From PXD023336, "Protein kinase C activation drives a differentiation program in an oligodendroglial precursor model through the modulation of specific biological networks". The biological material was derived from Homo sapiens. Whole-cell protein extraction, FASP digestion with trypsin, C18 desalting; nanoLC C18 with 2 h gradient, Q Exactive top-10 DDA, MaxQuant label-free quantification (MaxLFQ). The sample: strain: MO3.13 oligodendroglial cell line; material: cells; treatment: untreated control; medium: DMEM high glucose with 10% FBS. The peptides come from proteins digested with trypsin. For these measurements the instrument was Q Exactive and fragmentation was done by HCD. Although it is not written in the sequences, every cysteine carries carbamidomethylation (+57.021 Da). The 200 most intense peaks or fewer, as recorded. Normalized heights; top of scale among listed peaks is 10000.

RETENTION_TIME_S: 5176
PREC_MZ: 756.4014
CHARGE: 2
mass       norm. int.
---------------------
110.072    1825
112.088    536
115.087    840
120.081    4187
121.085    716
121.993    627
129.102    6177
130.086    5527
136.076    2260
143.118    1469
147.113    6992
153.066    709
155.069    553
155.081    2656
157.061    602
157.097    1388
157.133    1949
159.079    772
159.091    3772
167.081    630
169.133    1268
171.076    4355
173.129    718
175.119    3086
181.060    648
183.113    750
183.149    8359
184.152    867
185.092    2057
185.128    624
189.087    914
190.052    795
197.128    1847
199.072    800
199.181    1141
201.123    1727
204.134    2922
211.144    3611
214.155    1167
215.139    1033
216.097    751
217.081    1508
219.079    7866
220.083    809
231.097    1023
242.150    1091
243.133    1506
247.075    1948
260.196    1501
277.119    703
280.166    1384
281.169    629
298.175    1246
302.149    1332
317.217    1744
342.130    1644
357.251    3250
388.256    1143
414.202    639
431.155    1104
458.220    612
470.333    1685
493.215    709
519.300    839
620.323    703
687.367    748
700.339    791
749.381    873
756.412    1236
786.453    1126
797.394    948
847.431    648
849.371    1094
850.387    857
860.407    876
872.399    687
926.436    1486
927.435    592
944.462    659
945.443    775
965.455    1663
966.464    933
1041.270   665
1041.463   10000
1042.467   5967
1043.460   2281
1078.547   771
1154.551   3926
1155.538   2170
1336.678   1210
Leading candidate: DEWLRPEDLPIK with an M+1 precursor
Probability correct: 90%
Molecular formula: C69H107N17O21; Cleavages seen: 8 of 11
Peak identities:
immonium R-NH3	112.088
y1-H2O	129.102
y1-NH3	130.086
y1	147.113
immonium W	159.091
a2	217.081
y2	260.196
internal-PED	342.130
y3	357.251
b3	431.155
y4	470.333
b5	700.339
b6	797.394
b7	926.436
b7 iso1	927.435
b8	1041.463
b8 iso1	1042.467
b9	1154.551
Looks chimeric with: DMSPLSETEMALGK [z=2] - y2 204.134, b2 247.075, y3 317.217, y4 388.256, y7 749.381, y9 965.455, y10 1078.547